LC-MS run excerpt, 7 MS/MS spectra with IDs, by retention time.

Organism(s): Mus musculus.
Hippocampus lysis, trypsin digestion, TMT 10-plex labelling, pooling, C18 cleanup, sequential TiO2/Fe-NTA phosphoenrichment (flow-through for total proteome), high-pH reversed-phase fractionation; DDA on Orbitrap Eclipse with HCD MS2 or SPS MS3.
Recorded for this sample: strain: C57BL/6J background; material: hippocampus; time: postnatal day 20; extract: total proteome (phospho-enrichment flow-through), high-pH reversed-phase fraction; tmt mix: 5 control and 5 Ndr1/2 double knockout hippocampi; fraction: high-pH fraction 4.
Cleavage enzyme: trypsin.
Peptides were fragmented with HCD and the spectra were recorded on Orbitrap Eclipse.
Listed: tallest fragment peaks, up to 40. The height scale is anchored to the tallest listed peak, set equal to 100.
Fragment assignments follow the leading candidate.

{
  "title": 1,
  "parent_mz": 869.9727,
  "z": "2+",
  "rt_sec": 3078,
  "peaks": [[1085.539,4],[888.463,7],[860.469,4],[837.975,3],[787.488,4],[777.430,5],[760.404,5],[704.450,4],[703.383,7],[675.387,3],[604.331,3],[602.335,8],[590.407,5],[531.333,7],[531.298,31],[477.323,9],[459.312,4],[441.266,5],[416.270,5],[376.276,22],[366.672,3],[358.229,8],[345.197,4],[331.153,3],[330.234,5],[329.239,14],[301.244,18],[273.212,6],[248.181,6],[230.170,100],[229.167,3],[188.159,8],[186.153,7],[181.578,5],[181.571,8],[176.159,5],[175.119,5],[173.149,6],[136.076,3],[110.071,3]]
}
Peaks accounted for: intact tag 230.170, a1 301.244, b1 329.239, y1 376.276, b2 416.270, y2-H2O 459.312, y2 477.323, b3 531.298, y3 590.407, b4 602.335, a5 675.387, b5 703.383, y4 704.450, b6 760.404, y5-CH4SO 787.488, precursor-CH4SO++ 837.975, a7 860.469, b7 888.463, b9-CH4SO 1085.539
ID: [+229.1629]-VSDATGQM[+15.9949]NLTK[+229.1629]
Confidence in the match: 0.99
Chemical formula: C67[13C]8H129N17[15N]2O25S
Share of listed intensity explained: 71%
Precursor neutral mass: 1737.931 Da
Residues the ladder does not order: none

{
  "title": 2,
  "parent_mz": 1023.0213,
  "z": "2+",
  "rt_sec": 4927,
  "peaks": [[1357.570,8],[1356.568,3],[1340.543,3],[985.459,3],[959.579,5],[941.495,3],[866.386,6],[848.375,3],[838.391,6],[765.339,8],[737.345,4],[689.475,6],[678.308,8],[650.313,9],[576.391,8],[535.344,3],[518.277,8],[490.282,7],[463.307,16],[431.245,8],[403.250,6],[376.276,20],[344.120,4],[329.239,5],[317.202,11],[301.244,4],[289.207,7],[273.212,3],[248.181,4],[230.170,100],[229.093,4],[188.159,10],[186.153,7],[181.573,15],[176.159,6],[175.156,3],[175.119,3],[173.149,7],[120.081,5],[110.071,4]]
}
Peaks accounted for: immonium F 120.081, intact tag 230.170, a1 289.207, b1 317.202, int NND 344.120, y1 376.276, a2 403.250, b2 431.245, y2 463.307, a3 490.282, b3 518.277, y3 576.391, a4 650.313, b4 678.308, y4 689.475, a5 737.345, b5 765.339, a6 838.391, b6-H2O 848.375, b6 866.386, b10 1356.568
ID: [+229.1629]-SNSC[+57.0215]STFNNDILSK[+229.1629]
Confidence in the match: 0.99
Chemical formula: C80[13C]8H143N21[15N]2O30S
Share of listed intensity explained: 72%
Precursor neutral mass: 2044.028 Da
Residues the ladder does not order: F7-D10

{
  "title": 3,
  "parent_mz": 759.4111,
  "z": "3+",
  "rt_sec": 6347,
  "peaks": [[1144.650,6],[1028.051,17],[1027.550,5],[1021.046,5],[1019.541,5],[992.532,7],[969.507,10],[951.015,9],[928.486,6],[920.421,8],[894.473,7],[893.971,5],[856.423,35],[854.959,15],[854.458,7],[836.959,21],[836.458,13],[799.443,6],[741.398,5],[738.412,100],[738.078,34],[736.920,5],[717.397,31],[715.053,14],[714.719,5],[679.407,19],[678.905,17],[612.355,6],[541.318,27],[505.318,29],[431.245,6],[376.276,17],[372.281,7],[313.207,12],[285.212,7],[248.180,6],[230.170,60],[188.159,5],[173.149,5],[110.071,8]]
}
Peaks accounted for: intact tag 230.170, y1 376.276, y2 505.318, b3-CH4SO 541.318, b4-CH4SO 612.355, y10++ 678.905, y10++ 13C 679.407, y4 717.397, precursor-CH4SO+++ 738.078, b5-CH4SO 741.398, y13++ 836.458, y13++ 13C 836.959, b6-CH4SO 856.423, y14++ 893.971, y14++ 13C 894.473, b6 920.421, b7-CH4SO 969.507, y8 1144.650
ID: [+229.1629]-M[+15.9949]LDAEDIVGTLRPDEK[+229.1629]
Confidence in the match: 0.90
Chemical formula: C92[13C]8H168N22[15N]2O33S
Share of listed intensity explained: 57%
Precursor neutral mass: 2275.211 Da
Residues the ladder does not order: M1-L2, A4-D6, I7-V8, G9-R12, P13-D14

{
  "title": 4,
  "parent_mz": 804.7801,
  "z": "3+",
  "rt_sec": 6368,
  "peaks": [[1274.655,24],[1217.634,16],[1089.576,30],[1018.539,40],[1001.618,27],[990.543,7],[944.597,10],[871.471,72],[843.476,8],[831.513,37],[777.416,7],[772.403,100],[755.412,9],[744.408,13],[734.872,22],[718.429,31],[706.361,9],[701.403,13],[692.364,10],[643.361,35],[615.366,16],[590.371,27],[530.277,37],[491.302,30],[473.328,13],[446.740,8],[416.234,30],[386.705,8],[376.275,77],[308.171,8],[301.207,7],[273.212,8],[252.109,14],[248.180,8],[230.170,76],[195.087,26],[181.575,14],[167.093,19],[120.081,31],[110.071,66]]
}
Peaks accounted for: immonium H 110.071, immonium F 120.081, int GH-CO 167.093, int GH 195.087, intact tag 230.170, int GHG 252.109, a1 273.212, b1 301.207, int HGI 308.171, y1 376.275, b2 416.234, y2 491.302, b3 530.277, y3 590.371, a4 615.366, b4 643.361, y4-NH3 701.403, b11++ 706.361, y4 718.429, b12++ 734.872, a5 744.408, b5 772.403, y5 831.513, a6 843.476, b6 871.471, y6 944.597, y16-NH3++ 990.543, y7 1001.618, b7 1018.539, b8 1089.576, b9 1217.634, b10 1274.655
ID: [+229.1629]-ADNIEVFAQGHGIIQVDK[+229.1629]
Confidence in the match: 0.99
Chemical formula: C102[13C]8H176N26[15N]2O32
Share of listed intensity explained: 92%
Precursor neutral mass: 2411.318 Da
Residues the ladder does not order: none

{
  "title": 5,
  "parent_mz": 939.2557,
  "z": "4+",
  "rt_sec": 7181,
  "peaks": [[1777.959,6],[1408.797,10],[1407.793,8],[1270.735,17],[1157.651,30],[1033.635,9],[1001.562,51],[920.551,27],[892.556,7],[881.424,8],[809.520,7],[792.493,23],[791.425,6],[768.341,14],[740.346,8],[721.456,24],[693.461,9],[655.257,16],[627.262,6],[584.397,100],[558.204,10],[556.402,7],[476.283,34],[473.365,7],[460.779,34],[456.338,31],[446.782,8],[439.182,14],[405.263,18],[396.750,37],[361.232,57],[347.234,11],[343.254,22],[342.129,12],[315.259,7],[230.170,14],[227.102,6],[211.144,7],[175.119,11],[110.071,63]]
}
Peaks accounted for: immonium H 110.071, y1 175.119, int IP 211.144, int PE 227.102, intact tag 230.170, a1 315.259, int PED 342.129, b1 343.254, b4++ 361.232, b5++ 396.750, int PPED 439.182, b2 456.338, b6++ 460.779, y4 476.283, a3 556.402, int PEDSE 558.204, b3 584.397, int PPEDSE 655.257, a4 693.461, b4 721.456, y7 791.425, b5 792.493, a6 892.556, b6 920.551, y9 1001.562, b7 1033.635, y11 1157.651, y12 1270.735, y13 1407.793, y13 13C 1408.797
ID: [+229.1629]-LIQHAQIPPEDSEIITNM[+15.9949]AHLGVPIVTDSTLR
Confidence in the match: 0.90
Chemical formula: C162[13C]4H274N43[15N]O52S
Share of listed intensity explained: 88%
Precursor neutral mass: 3752.994 Da
Residues the ladder does not order: P8-A19, G22-V23, P24-I25, V26-D28, S29-L31

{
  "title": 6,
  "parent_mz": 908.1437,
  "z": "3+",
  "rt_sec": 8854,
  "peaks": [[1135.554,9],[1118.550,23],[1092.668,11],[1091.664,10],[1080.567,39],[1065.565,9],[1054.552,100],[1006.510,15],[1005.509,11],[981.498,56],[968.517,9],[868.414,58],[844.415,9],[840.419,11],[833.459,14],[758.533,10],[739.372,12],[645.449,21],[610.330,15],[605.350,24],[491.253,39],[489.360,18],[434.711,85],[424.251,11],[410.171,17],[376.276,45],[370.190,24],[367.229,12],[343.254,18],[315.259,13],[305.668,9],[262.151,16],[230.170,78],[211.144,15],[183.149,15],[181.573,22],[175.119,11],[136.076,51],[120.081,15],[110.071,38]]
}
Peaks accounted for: immonium H 110.071, immonium F 120.081, intact tag 230.170, a1 315.259, b1 343.254, y1 376.276, y2 489.360, b3 605.350, y4 645.449, y5 758.533, b5 833.459, b7 1005.509, y8 1091.664, y8 13C 1092.668
ID: [+229.1629]-IFDLDGDEC[+57.0215]LSHGEFLGVLK[+229.1629]
Confidence in the match: 0.90
Chemical formula: C117[13C]8H194N26[15N]2O37S
Share of listed intensity explained: 32%
Precursor neutral mass: 2721.409 Da
Residues the ladder does not order: F2-D3, L4-D5, G6-D7, E8-H12, G13-F15, G17-V18
Apparently also in the isolation window: [+229.1629]-HGWEELVYYTVPLIQEM[+15.9949]ESR, 3+, precursor 908.79. Ions: y1 175.119, y2 262.151, b2 424.251, b3 610.330, b4 739.372, b5 868.414, b6 981.498, b7 1080.567, y9 1118.550

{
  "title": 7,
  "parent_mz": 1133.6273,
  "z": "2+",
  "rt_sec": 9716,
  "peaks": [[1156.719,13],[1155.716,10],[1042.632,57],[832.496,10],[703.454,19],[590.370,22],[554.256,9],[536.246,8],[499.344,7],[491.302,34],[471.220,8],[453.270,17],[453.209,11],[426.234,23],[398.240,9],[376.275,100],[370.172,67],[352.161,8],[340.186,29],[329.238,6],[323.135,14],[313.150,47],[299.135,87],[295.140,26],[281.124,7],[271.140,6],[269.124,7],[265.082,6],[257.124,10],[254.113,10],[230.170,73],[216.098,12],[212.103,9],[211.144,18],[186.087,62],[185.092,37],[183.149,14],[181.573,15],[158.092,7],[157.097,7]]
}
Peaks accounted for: a2 157.097, int AN-CO 158.092, int LP-CO 183.149, b2 185.092, int AN 186.087, int LP 211.144, int NP 212.103, int TN 216.098, intact tag 230.170, int ANA 257.124, a3 271.140, b3-H2O 281.124, int TNP-H2O 295.140, b3 299.135, int TNP 313.150, int PLE 340.186, b4-H2O 352.161, b4 370.172, y1 376.275, int PSQL 426.234, b5-H2O 453.209, int LPLE 453.270, b5 471.220, y2 491.302, b6-H2O 554.256, y3 590.370, y4 703.454, y5 832.496, y7 1042.632, y8 1155.716, y8 13C 1156.719
ID: [+42.0106]-AANATTNPSQLLPLELVDK[+229.1629]
Confidence in the match: 0.99
Chemical formula: C97[13C]4H169N24[15N]O33
Share of listed intensity explained: 91%
Precursor neutral mass: 2265.240 Da
Residues the ladder does not order: A1-A2, T6-L11, P13-L14